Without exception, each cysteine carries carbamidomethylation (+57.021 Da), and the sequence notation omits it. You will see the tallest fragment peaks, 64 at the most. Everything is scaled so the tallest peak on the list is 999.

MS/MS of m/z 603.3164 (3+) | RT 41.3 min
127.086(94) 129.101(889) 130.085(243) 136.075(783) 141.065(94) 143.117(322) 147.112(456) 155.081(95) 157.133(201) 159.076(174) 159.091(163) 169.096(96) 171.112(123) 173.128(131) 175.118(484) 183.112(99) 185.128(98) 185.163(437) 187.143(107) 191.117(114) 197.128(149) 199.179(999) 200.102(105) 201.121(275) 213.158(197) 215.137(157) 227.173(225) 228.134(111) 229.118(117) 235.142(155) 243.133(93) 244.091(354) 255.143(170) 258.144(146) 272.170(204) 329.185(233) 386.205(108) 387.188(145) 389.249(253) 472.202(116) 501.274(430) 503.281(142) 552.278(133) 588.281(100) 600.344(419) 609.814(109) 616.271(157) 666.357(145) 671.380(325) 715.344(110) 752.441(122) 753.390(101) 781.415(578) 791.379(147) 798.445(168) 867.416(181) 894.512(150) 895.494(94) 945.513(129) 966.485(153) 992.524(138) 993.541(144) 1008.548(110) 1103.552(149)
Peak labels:
mz,ion
129.101,y1-H2O
130.085,y1-NH3
136.075,imm(Y)
147.112,y1
199.179,a2
227.173,b2
258.144,y2-H2O
386.205,y3-H2O
387.188,y3-NH3
503.281,y4
552.278,y9^2+
666.357,y5
753.390,y6
791.379,y13^2+
867.416,y7
966.485,y8
1103.552,y9
Possible peptides:
#1 LIVDTYHVNSYVQEK [45%]
#2 LLVDTYHVNSYVQEK [45%]
Likely co-fragmented peptide: LGLRPEDINQAVTQPR [z=3] - b2 171.112, y1 175.118, y2 272.170, y4 501.274, y5 600.344, y6 671.380, b7 781.415, b9 1008.548

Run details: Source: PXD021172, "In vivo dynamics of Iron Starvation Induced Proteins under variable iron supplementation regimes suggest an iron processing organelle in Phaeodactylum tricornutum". The sample was sourced from Phaeodactylum tricornutum. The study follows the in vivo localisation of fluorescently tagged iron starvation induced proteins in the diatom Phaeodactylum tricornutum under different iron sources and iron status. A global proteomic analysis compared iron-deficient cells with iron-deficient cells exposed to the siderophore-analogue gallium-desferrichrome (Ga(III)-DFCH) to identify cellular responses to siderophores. Digestion was done with trypsin. The mass spectrometer used for acquisition was Q Exactive Plus.